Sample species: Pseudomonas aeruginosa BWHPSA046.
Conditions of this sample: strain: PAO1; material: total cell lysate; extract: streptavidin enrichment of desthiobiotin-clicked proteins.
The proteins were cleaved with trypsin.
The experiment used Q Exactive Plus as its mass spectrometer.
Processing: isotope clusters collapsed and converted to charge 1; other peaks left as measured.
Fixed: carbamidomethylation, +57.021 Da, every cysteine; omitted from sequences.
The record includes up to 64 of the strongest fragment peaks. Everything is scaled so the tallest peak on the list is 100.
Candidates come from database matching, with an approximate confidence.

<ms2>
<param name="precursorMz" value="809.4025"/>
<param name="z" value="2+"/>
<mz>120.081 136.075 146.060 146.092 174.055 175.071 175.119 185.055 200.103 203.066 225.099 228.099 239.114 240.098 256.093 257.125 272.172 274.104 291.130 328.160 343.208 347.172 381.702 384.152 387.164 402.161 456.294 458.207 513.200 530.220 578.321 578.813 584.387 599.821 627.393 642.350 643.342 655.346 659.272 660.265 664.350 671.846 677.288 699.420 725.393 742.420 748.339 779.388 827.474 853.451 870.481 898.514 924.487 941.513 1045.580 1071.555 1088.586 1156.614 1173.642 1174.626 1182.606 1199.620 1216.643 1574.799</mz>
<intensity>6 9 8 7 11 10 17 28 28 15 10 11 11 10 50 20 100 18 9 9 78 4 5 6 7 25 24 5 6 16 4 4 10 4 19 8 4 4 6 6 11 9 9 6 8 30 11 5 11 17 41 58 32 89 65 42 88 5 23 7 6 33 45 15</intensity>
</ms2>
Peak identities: {"120.081": "F immonium", "175.071": "a2", "175.119": "y1", "185.055": "b2-H2O", "200.103": "internal AQ", "203.066": "b2", "256.093": "b3-H2O", "257.125": "internal QQ", "272.172": "y2", "274.104": "b3", "328.160": "internal AQQ", "343.208": "y3", "347.172": "internal QFA", "384.152": "b4-H2O", "402.161": "b4", "456.294": "y4", "530.220": "b5", "599.821": "y10-H2O^2", "627.393": "y5", "659.272": "b6-H2O", "660.265": "b6-NH3", "677.288": "b6", "725.393": "y6-NH3", "742.420": "y6", "853.451": "y7-NH3", "870.481": "y7", "924.487": "y8-NH3", "941.513": "y8", "1071.555": "y9-NH3", "1088.586": "y9", "1199.620": "y10-NH3", "1216.643": "y10"}
Sequence: DSAQQFAQDK[Carbamyl]LAPR - highly likely, 90%
Modifications: carbamylation on K10
Chemical formula: C68H108N22O24
Calculated mass: 1616.7907 Da
Precursor error: -0.1 ppm
Explained intensity: 71%
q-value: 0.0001
Neutral mass: 1616.790 Da
Order not fixed by the main ion series: D1-S2